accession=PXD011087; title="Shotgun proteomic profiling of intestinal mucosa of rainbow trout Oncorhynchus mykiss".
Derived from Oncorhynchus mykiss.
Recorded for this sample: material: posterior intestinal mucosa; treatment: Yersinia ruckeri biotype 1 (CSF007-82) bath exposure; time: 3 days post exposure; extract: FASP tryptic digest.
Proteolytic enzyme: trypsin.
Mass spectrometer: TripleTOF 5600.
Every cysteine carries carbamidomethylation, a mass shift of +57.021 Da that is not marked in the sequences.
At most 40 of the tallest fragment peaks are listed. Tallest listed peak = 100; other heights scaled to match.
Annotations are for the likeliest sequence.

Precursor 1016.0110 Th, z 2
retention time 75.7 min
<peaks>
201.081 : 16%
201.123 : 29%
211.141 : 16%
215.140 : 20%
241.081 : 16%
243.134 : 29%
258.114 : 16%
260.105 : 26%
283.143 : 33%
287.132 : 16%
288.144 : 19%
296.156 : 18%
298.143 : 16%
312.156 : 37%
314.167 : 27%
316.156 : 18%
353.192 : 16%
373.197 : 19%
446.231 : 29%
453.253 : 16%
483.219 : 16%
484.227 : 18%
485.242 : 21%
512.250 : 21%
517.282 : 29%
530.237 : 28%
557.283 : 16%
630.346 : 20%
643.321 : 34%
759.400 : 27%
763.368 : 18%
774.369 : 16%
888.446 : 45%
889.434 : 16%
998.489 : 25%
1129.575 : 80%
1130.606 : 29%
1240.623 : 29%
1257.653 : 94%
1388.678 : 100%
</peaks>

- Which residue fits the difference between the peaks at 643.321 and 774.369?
  They sit 131.048 apart, and that matches methionine (M) (residue mass 131.040).

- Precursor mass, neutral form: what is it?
  2030.007 Da = 2 × (m/z − 1.00728).

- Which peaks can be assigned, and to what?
  446.231: y4
517.282: y5 +A
630.346: y6 +L
759.400: y7 +E
888.446: y8 +E
1129.575: y10 +IQ
1257.653: y11 +Q
1388.678: y12 +M
201.123: b2 +SL
530.237: b5 +EAE
643.321: b6 +L
774.369: b7 +M
287.132: y2-NH3
1240.623: y11-NH3
312.156: b3-H2O
998.489: b9-NH3
215.140: internal LE-CO
243.134: internal LE
260.105: internal MQ

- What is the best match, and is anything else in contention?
  1) SLEAELMQIQEELAAAER, probability 99%

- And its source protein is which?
  Myosin motor domain-containing protein (GSONMT00015812001, A0A060XNK2), residues 1748 to 1765 (shared; other genes: 3).

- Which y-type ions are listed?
  y4, y5, y6, y7, y8, y10, y11 and y12.

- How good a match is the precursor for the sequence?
  Computed m/z 1016.0068, giving +4.1 ppm error.